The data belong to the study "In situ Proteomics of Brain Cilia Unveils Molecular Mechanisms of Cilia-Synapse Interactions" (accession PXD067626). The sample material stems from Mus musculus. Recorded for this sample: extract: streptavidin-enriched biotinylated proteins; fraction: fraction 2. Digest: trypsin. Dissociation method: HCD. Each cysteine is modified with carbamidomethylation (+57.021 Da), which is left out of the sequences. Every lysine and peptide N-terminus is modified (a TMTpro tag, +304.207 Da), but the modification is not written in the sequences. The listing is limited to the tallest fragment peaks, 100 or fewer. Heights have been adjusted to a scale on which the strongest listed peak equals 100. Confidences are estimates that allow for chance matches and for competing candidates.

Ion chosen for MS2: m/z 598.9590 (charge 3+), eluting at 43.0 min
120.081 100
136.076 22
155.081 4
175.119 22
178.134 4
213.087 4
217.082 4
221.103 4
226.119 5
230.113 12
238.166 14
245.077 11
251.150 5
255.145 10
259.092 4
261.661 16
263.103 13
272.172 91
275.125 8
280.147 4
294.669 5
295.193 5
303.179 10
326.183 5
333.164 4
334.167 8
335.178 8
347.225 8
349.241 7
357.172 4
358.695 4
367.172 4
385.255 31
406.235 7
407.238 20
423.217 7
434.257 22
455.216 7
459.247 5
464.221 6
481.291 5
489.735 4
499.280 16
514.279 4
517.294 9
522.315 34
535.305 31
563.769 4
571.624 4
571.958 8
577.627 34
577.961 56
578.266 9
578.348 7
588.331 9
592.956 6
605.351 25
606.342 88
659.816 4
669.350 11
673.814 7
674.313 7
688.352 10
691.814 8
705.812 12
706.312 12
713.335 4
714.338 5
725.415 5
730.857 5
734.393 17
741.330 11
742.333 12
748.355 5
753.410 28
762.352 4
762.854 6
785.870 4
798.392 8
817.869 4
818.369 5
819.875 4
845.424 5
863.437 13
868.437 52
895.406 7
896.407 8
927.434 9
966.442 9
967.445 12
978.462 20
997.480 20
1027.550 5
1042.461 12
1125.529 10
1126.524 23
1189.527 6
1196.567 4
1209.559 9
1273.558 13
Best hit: ETAFDEEM(ox)HLPR
Reliability: very strong
Mods: oxidation on M8
Chemical formula: C71[13C]7H120N18[15N]2O26S
Monoisotopic mass: 1793.8579 Da
Precursor error: -1.5 ppm
Intensity explained: 72%
Backbone bonds with an ion: 11 of 11
Protein: G-protein coupled receptor family C group 5 member B (Gprc5b, Q923Z0)
Organism: Mus musculus
Order not shown by the fragments: none
Annotated peaks: imm F (120.081) | y2 (272.172) | b3 (606.342) | p-CH4SO^3+ 13C (577.961) | b5 (868.437) | y4 (522.315) | p-CH4SO^3+ (577.627) | y3 (385.255) | b2 (535.305) | b4 (753.410) | y5-CH4SO (605.351) | b7 (1126.524) | y1 (175.119) | b1 (434.257) | b6 (997.480) | y8-CH4SO (978.462) | y6-CH4SO (734.393) | y4^2+ (261.661) | y7-CH4SO (863.437) | FD internal (263.103) | b8 (1273.558) | b9^2+ 13C (706.312) | y8 (1042.461) | b9^2+ (705.812) | DE internal (245.077) | y5 (669.350) | y9-CH4SO (1125.529) | y2-NH3 (255.145) | y5-CH4SO^2+ (303.179) | y7 (927.434) | b2-H2O (517.294) | b8-CH4SO (1209.559) | b3-H2O (588.331) | y5^2+ (335.178) | y6 (798.392) | a3 (578.348) | y7-H2O^2+ (455.216) | p-H2O^3+ (592.956) | y7^2+ (464.221) | b10^2+ 13C (762.854) | y9 (1189.527) | a4 (725.415) | HL internal (251.150) | b10^2+ (762.352) | EE internal (259.092) | DE-CO internal (217.082) | y10-CH4SO (1196.567)